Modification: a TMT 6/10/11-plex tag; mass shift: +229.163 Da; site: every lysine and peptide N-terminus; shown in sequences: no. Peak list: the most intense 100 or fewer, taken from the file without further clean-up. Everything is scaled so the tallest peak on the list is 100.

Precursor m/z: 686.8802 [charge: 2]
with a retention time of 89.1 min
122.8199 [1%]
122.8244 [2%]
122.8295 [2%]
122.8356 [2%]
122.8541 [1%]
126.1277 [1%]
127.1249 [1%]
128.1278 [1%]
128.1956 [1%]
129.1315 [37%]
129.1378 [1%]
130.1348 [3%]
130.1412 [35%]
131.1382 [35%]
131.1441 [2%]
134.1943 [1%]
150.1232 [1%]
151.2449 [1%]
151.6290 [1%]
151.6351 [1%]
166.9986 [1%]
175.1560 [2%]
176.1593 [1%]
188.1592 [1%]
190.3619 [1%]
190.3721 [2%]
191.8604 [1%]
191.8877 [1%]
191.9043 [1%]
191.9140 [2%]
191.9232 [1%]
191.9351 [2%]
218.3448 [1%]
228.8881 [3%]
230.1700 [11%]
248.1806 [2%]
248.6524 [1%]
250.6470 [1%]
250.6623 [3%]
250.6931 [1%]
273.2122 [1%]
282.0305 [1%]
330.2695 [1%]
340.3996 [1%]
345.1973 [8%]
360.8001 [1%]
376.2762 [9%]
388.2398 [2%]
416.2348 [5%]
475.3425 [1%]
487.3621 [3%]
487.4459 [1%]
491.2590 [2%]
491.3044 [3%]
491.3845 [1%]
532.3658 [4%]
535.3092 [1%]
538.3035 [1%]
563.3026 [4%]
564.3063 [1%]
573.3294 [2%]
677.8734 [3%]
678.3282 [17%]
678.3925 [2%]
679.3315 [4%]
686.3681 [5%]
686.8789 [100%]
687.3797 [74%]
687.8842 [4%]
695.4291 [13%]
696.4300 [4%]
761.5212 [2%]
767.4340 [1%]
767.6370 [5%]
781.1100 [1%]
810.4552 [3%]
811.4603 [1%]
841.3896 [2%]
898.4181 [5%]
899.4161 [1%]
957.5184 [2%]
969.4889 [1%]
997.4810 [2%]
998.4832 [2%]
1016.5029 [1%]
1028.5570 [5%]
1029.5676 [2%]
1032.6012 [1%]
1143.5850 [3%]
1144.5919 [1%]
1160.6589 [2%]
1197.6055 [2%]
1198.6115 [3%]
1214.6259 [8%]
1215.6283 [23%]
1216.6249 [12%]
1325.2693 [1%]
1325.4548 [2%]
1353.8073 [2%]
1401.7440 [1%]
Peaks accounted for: y1 (376.2762); y2 (475.3425); y3 (532.3658); y4 (695.4291); y5 (810.4552); y6 (957.5184); y7 (1028.5570); b1 (345.1973); b2 (416.2348); b3 (563.3026); b4 (678.3282); b5 (841.3896); b6 (898.4181); b7 (997.4810); a2 (388.2398); a3 (535.3092); a7 (969.4889); precursor-H2O²⁺ (677.8734); precursor²⁺ (686.8789); cleaved tag (230.1700); tag reporter (126.1277); tag reporter (127.1249); tag reporter (128.1278); tag reporter (129.1315); tag reporter (129.1378); tag reporter (130.1348); tag reporter (130.1412); tag reporter (131.1382); tag reporter (131.1441); b3 iso1 (564.3063); b4 iso1 (679.3315); precursor²⁺ iso1 (687.3797); precursor²⁺ iso2 (687.8842); y4 iso1 (696.4300); y5 iso1 (811.4603); b6 iso1 (899.4161); b7 iso1 (998.4832); y7 iso1 (1029.5676)
Match: DAFDYGVK
Confidence: 0.99
Mods: only the fixed ones | Theoretical neutral mass: 1371.7440 Da | Explained intensity: 75% | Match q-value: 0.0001 | Protein: Phosphoribosylglycinamide formyltransferase (purN, A0AAQ2MY29) | Location: 122-129 | Protein's organism: Lacticaseibacillus rhamnosus | Measured neutral mass: 1371.746 Da | Order not fixed by the main ion series: none

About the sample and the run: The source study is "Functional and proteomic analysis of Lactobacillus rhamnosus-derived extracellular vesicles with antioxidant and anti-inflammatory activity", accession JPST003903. In terms of species, the sample is from Lacticaseibacillus rhamnosus. Experimental condition: strain: BS-Pro-8 (KCTC 15876BP); material: bacterial vesicles (extracellular vesicles and cell-derived vesicles, pooled); method: TMT 6-plex, nano-LC C18, Orbitrap Exploris 480; tmt channels: extracellular vesicles and cell-derived vesicles. Proteolysis was carried out with trypsin. Fragmentation | HCD.